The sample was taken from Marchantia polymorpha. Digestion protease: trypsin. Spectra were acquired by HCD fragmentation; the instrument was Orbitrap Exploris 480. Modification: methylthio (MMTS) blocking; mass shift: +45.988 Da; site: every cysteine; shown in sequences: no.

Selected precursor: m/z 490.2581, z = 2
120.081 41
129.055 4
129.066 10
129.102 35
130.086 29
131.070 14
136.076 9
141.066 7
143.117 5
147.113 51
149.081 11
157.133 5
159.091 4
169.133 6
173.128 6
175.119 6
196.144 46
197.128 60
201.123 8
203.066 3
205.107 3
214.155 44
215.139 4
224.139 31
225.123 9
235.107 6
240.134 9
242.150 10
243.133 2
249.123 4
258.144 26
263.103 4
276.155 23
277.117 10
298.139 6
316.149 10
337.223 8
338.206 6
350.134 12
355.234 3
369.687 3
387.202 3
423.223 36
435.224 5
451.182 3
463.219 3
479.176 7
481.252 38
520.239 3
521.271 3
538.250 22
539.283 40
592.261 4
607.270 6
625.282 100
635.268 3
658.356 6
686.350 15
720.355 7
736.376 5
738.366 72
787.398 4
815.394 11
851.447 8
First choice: QLLSDFEK (prob. 0.99)
Modified residues: none | Chemical formula: C44H70N10O15 | Theoretical neutral mass: 978.5022 Da | Precursor error: -0.6 ppm | Matched intensity: 76% | Cleavages seen: 7 of 7 | Species: Marchantia polymorpha | Neutral mass: 978.502 Da | Order taken from the database: none
What each peak is:
ion	m/z
y_5	625.282
y_6	738.366
y_1	147.113
a_2	214.155
immonium F	120.081
b_5-H2O	539.283
precursor-H2O^2	481.252
y_3	423.223
y_1-H2O	129.102
b_2-H2O	224.139
y_1-NH3	130.086
y_2-H2O	258.144
y_2	276.155
y_4	538.250
b_6-H2O	686.350
SDF internal	350.134
b_7-H2O	815.394
LSD internal	316.149
FE internal	277.117
b_2	242.150
b_2-NH3	225.123
LS internal	201.123
b_3-H2O	337.223
y_7	851.447
SDFE internal	479.176
y_6-H2O	720.355
LSD-H2O internal	298.139
LS-CO internal	173.128
y_5-H2O	607.270
b_3-NH3	338.206
DF-CO internal	235.107
FE-CO internal	249.123
DF internal	263.103
LSDF internal	463.219
SD internal	203.066
y_6^2	369.687
b_3	355.234
y_4-H2O	520.239